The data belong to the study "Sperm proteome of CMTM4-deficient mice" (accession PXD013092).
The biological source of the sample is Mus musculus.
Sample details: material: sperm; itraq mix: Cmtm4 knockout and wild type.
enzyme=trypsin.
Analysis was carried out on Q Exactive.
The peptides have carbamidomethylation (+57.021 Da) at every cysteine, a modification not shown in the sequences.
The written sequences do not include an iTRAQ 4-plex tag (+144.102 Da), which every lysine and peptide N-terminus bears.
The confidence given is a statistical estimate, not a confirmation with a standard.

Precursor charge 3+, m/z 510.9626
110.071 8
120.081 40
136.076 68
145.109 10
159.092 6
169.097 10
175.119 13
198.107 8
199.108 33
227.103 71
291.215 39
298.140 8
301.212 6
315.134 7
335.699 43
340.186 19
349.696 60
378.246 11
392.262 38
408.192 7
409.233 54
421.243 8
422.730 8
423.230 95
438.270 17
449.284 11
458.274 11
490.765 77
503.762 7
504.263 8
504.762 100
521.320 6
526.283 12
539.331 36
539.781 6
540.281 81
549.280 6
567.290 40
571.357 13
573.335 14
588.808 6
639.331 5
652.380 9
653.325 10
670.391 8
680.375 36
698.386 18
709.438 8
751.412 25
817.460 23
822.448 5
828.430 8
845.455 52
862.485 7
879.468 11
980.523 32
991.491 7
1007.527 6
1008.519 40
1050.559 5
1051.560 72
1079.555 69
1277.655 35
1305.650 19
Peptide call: TTYGLAAGLFTK (confidence 99%)
Modified residues: only the fixed ones
Mass error: -2.4 ppm
Bonds covered: 8 of 11
Protein: Aldehyde dehydrogenase 1A1 (Aldh1a1, P24549)
Measured neutral mass: 1529.866 Da
Peptide ends: one end was not made by the enzyme
Order not fixed by the main ion series: T1-G4
Ions assigned:
110.071 8 ?
120.081 40 imm F
136.076 68 imm Y
145.109 10 cleaved tag
159.092 6 ?
169.097 10 ?
175.119 13 ?
198.107 8 ?
199.108 33 ?
227.103 71 ?
291.215 39 y1
298.140 8 ?
301.212 6 ?
315.134 7 ?
335.699 43 ?
340.186 19 ?
349.696 60 ?
378.246 11 ?
392.262 38 y2
408.192 7 ?
409.233 54 ?
421.243 8 ?
422.730 8 ?
423.230 95 ?
438.270 17 ?
449.284 11 ?
458.274 11 ?
490.765 77 ?
503.762 7 ?
504.263 8 ?
504.762 100 ?
521.320 6 y3-H2O
526.283 12 ?
539.331 36 y3
539.781 6 ?
540.281 81 ?
549.280 6 b4-H2O
567.290 40 b4
571.357 13 ?
573.335 14 ?
588.808 6 ?
639.331 5 ?
652.380 9 a5
653.325 10 ?
670.391 8 ?
680.375 36 b5
698.386 18 ?
709.438 8 y5
751.412 25 b6
817.460 23 ?
822.448 5 b7
828.430 8 ?
845.455 52 ?
862.485 7 ?
879.468 11 b8
980.523 32 ?
991.491 7 ?
1007.527 6 ?
1008.519 40 ?
1050.559 5 ?
1051.560 72 ?
1079.555 69 ?
1277.655 35 ?
1305.650 19 ?